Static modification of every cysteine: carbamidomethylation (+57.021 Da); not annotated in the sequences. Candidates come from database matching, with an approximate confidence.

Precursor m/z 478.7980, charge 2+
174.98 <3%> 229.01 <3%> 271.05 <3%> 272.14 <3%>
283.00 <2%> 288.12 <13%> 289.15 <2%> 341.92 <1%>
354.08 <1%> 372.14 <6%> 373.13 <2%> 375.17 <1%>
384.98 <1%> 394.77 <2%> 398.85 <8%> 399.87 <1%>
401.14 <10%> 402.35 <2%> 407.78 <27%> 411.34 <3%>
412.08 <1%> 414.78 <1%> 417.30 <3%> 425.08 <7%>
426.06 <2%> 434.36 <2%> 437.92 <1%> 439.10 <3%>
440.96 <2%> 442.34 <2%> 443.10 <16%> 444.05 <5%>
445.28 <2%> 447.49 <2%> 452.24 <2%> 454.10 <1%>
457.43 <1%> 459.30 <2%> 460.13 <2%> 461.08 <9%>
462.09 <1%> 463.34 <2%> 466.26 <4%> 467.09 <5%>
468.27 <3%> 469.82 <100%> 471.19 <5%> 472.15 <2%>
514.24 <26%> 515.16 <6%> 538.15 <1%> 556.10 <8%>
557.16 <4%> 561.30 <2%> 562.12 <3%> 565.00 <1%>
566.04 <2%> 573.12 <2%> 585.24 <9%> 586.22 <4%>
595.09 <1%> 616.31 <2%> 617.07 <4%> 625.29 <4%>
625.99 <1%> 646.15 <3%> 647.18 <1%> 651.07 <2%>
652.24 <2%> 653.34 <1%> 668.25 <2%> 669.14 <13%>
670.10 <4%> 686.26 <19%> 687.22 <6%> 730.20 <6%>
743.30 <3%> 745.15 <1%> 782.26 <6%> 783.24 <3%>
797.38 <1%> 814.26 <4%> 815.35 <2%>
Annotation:
| m/z | ion |
|---|---|
| 174.98 | y1 +R |
| 288.12 | y2 +I |
| 401.14 | y3 +L |
| 514.24 | y4 +L |
| 585.24 | y5 +A |
| 686.26 | y6 +T |
| 814.26 | y7 +Q |
| 407.78 | y7(2+) |
| 372.14 | b4 |
| 443.10 | b5 +A |
| 556.10 | b6 +L |
| 669.14 | b7 +L |
| 782.26 | b8 +I |
| 398.85 | y7-H2O(2+) |
| 425.08 | b5-H2O |
| 469.82 | parent-H2O(2+) |
| 373.13 | b4 isotope |
| 444.05 | b5 isotope |
| 515.16 | y4 isotope |
| 557.16 | b6 isotope |
| 586.22 | y5 isotope |
| 670.10 | b7 isotope |
| 687.22 | y6 isotope |
| 783.24 | b8 isotope |
| 815.35 | y7 isotope |
Sequence: AAQTALLIR
Match confidence: almost certain, 99%
Next best: none in contention
Modified residues: none
Precursor mass error: -0.0 ppm
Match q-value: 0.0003
From protein: Fructose-bisphosphate aldolase (KP509_10G074300, A0A8T2U2Q9)
Organism: Ceratopteris richardii
Order not fixed by the main ion series: none

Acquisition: The sample originates from Ceratopteris richardii. Sample details: run type: fraction series; material: frond extract; extract: native extract, size exclusion chromatography. Peptides were produced with trypsin as the protease. MS used: Orbitrap Fusion. MS2 resolution: low (0.5 m/z tolerance).